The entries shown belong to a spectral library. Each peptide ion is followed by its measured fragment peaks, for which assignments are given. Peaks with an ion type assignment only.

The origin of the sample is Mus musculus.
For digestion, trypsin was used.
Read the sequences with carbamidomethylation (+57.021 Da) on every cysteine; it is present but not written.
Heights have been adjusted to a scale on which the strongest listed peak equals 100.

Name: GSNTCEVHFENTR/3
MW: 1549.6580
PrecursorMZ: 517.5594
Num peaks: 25
110.072 51 imm(H)
117.066 24 a2+
120.081 20 imm(F)
127.050 9 b2-H2O+
145.061 25 b2+
158.092 15 y1-NH3+
175.119 69 y1+
237.133 8 int(VH)
259.140 37 y2-NH3+
262.085 12 int(TC)
290.080 14 int(CE)
390.210 17 y3+
402.192 55 y6++
451.726 27 y7++
507.242 20 y8-H2O++
519.251 35 y4+
587.748 11 y9-NH3++
596.263 56 y9++
646.787 34 y10++
666.320 100 y5+
694.804 12 y11-H2O++
695.294 28 y11-NH3++
803.377 75 y6+
902.448 28 y7+
1031.497 16 y8+
Match probability: 99%

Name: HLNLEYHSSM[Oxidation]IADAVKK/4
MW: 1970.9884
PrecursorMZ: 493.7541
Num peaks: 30
102.055 16 imm(E)
110.071 51 imm(H)
129.102 100 y1-H2O+
130.086 22 y1-NH3+
136.076 47 imm(Y)
147.113 36 y1+
159.076 10 int(AD-CO)
187.071 10 int(AD)
223.157 23 y4++
228.171 9 int(VK)
251.150 32 b2+
258.109 10 int(ADA)
275.207 38 y2+
280.674 6 y5++
365.192 7 b3+
374.276 10 y3+
445.313 16 y4+
454.223 11 b7++
478.275 11 b4+
497.741 10 b8++
532.249 68 b9-H2O++
541.256 47 b9++
560.341 64 y5+
605.768 46 b10-H2O++
607.321 10 b5+
614.774 67 b10++
631.379 36 y6+
671.317 14 b11++
744.456 7 y7+
770.384 11 b6+
Match probability: 99%